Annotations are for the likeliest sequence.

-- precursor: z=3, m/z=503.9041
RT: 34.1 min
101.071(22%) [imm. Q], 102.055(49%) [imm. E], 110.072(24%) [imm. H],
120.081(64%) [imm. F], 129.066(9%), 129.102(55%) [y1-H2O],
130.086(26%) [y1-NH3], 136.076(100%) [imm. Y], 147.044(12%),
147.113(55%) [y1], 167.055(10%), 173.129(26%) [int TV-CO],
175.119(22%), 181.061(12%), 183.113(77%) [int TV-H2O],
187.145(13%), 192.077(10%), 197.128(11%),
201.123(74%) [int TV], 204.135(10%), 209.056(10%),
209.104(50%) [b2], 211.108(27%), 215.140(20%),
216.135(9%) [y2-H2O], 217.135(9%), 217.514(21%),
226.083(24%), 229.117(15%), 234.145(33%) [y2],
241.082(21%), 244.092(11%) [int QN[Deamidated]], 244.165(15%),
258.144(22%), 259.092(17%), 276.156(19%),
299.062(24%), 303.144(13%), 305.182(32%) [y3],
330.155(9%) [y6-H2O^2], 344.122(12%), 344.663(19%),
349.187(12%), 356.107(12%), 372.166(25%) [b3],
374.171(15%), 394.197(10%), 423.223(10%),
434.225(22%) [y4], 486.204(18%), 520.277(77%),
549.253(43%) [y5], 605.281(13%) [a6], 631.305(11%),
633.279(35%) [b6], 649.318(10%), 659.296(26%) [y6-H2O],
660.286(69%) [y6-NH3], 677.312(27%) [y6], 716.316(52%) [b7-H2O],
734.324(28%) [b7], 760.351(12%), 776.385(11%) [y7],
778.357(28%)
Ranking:
1) AHYGGFTVQN[Deamidated]EASK (0.99)
PTMs: deamidation on N10
Molecular formula: C66H96N18O23
Theoretical neutral mass: 1508.6896 Da
Mass error: +0.6 ppm
Matched intensity: 64%
Backbone bonds with an ion: 10 of 13
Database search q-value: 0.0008
Protein match: Fibrinogen beta chain (Fgb, Q8K0E8)
Position in protein: 344-357
Organism: Mus musculus
Observed mass: 1508.690 Da
Residues the ladder does not order: A1-H2, G4-F6

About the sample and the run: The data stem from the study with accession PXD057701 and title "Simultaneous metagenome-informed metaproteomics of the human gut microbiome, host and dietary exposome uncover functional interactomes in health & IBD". The study's record names Homo sapiens and Mus musculus. Peptides were produced with trypsin as the protease. The fragmentation method was HCD.